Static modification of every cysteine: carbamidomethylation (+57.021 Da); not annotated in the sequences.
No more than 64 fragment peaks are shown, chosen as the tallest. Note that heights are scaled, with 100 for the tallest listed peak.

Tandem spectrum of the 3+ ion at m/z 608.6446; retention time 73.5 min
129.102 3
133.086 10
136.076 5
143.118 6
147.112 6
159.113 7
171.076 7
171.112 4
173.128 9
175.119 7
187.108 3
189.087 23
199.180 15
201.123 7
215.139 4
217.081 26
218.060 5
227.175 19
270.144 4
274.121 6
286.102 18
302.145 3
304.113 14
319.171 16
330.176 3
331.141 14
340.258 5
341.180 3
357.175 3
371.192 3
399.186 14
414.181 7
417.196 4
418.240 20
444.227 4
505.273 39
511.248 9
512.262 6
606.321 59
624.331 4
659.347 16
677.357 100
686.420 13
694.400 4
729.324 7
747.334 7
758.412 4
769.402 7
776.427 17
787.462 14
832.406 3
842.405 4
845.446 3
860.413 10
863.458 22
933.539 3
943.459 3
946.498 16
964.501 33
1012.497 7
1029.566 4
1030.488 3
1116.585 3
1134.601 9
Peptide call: SESILCGITSVATSVSGR 0.99
PTMs: only the fixed ones | Molecular formula: C74H130N22O29S | Error: +1.4 ppm | Neutral mass: 1822.912 Da | Order not fixed by the main ion series: S1-E2, L5-C6, S16-G17
Assigned peaks:
175.119 y1
319.171 y3
418.240 y4
505.273 y5
606.321 y6
677.357 y7
776.427 y8
863.458 y9
964.501 y10
1134.601 y12
217.081 b2
304.113 b3
417.196 b4
747.334 b7
860.413 b8
302.145 y3-NH3
659.347 y7-H2O
330.176 y7-H2O 2+
758.412 y8-H2O
845.446 y9-H2O
946.498 y10-H2O
1116.585 y12-H2O
286.102 b3-H2O
399.186 b4-H2O
729.324 b7-H2O
842.405 b8-H2O
943.459 b9-H2O
1030.488 b10-H2O
189.087 a2
143.118 int(GI-CO)
159.113 int(SV-CO)
171.112 int(GI)
173.128 int(SI-CO)
187.108 int(SV)
199.180 int(IL-CO)
201.123 int(SI)
215.139 int(IT)
218.060 int(CG)
227.175 int(IL)
274.121 int(LC)
331.141 int(LCG)
444.227 int(ILCG)

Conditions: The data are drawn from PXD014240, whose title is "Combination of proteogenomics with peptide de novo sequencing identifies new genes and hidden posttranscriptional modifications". Derived from Sordaria macrospora. Digestion was done with trypsin.